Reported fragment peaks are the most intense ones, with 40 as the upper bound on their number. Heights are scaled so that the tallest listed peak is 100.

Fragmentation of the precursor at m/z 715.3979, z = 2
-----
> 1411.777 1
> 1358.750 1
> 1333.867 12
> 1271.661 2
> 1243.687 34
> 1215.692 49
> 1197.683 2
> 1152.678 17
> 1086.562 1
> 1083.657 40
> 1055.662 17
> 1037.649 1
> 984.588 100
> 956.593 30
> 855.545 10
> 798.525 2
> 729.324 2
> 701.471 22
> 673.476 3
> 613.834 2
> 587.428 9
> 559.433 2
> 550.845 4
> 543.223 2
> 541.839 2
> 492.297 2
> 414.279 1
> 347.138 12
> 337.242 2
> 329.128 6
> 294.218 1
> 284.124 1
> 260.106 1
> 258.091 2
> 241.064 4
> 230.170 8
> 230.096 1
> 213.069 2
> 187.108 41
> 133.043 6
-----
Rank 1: [TMT6plex]-K[TMT6plex]NPGEVC[Carbamidomethyl]PA
Confidence in the match: secure, 99%
PTMs: a TMT 6/10/11-plex tag on the N-terminus, a TMT 6/10/11-plex tag on K1 and carbamidomethylation on C7; Bonds covered: 7 of 8; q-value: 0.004; Protein: Alkyl hydroperoxide reductase C (ahpC, P0A0B5); Residues: 162-170; Taxon: Staphylococcus aureus; Observed mass: 1428.781 Da; Termini: one end was not made by the enzyme; Order not shown by the fragments: P8-A9
Fragment ions: b5 984.588, a7 1215.692, y2 187.108, b6 1083.657, b7 1243.687, a5 956.593, b2 701.471, a6 1055.662, y3 347.138, b4 855.545, b1 587.428, tag ion 230.170, y3-H2O 329.128, imm C(cam) 133.043, a2 673.476, y7 729.324, b3 798.525, a1 559.433, int(C[Carbamidomethyl]P) 258.091, int(PGEVC[Carbamidomethyl]) 543.223, b7-NH3²⁺ 613.834, int(PGE) 284.124, int(C[Carbamidomethyl]P-CO) 230.096, int(VC[Carbamidomethyl]) 260.106

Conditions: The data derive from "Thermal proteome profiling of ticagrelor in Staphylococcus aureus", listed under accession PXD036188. Organism of origin: Staphylococcus aureus. The sample: tmt mix: ticagrelor doses and temperatures (2D thermal proteome profiling). Peptides were generated by digestion with trypsin. For these measurements the instrument was Q Exactive.